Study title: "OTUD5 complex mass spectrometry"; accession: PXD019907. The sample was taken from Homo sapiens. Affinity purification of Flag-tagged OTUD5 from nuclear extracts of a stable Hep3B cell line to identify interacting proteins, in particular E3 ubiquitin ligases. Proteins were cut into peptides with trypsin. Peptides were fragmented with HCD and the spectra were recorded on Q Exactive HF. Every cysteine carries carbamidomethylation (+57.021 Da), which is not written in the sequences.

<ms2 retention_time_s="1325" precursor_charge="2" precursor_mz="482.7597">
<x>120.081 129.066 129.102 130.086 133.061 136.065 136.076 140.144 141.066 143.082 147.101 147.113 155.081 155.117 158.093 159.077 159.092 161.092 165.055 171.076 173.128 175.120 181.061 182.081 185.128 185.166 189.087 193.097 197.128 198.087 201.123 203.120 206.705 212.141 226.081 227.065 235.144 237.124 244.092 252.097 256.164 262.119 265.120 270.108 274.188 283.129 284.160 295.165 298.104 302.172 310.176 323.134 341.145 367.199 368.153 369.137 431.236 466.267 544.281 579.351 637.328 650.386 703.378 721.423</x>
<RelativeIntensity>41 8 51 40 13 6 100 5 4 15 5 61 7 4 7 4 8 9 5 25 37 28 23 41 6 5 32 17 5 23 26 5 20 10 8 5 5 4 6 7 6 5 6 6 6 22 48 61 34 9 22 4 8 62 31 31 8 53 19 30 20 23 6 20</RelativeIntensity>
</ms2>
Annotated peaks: 147.11 = y(1), 310.18 = y(2), 367.20 = y(3), 466.27 = y(4), 579.35 = y(5), 650.39 = y(6), 721.42 = y(7), 244.09 = b(2), 129.10 = y(1)-18, 130.09 = y(1)-17, 226.08 = b(2)-18, 227.07 = b(2)-17, 298.10 = b(3)-17, 368.15 = b(4)-18, 369.14 = b(4)-17, 637.33 = b(7)-18, 143.08 = internal AA, 185.13 = internal AI, 256.16 = internal AAI, 136.08 = Imm-Y
Best candidate: QDAAIVGYK
Match confidence: 0.99
Modifications: none
Molecular formula: C43H69N11O14
Mass error: +2.4 ppm
Intensity explained: 49%
Bonds covered: 7 of 8
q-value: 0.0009
From protein: Profilin-1 (PFN1, P07737)
Protein positions: 18-26
Specificity: one end was not made by the enzyme
Stretches of unproven order: Q1-D2